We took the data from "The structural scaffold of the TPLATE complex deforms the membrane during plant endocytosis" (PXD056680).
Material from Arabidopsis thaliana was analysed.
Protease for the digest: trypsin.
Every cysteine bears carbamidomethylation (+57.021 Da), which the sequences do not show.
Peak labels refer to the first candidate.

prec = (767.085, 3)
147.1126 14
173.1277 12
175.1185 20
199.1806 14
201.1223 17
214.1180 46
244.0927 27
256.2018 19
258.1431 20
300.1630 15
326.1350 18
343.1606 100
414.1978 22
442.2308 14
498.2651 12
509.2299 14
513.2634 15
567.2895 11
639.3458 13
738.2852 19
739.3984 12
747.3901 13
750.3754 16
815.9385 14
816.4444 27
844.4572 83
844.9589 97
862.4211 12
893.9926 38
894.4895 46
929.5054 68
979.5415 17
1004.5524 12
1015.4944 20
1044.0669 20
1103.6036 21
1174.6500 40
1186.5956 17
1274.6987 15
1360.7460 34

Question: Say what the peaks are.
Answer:
- 147.1126: y1+ +K
- 747.3901: y6+
- 1004.5524: y8+ +TR
- 1103.6036: y9+ +V
- 1174.6500: y10+ +A
- 1360.7460: y12+ +SV
- 815.9385: y16++
- 844.4572: y17++ +G
- 893.9926: y18++ +V
- 929.5054: y19++ +A
- 214.1180: b2+ +VN
- 343.1606: b3+ +E
- 442.2308: b4+ +V
- 513.2634: b5+ +A
- 258.1431: y2-NH3+
- 326.1350: b3-NH3+
- 173.1277: internal VT-CO
- 201.1223: internal VT
- 244.0927: internal NE
- 414.1978: internal NEVA
- 816.4444: y16++ M+1
- 844.9589: y17++ M+1
- 894.4895: y18++ M+1

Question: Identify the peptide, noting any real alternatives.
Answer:
- VNEVAVGGGGVSVAVTRFPVEQK - high, 99%

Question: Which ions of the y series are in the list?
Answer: y1, y6, y8, y9, y10, y12, y16, y17, y18 and y19.

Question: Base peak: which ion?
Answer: For m/z 343.1606, the assignment is b3+: the first 3 residues (VNE), charge 1+.

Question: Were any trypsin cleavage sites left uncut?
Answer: The enzyme failed to cut after R17, giving a count of 1.

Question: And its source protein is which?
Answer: Transducin/WD40 repeat-like superfamily protein (TWD40-2, F4KIH8), residues 842 to 864; it is shared, with other genes numbering 6.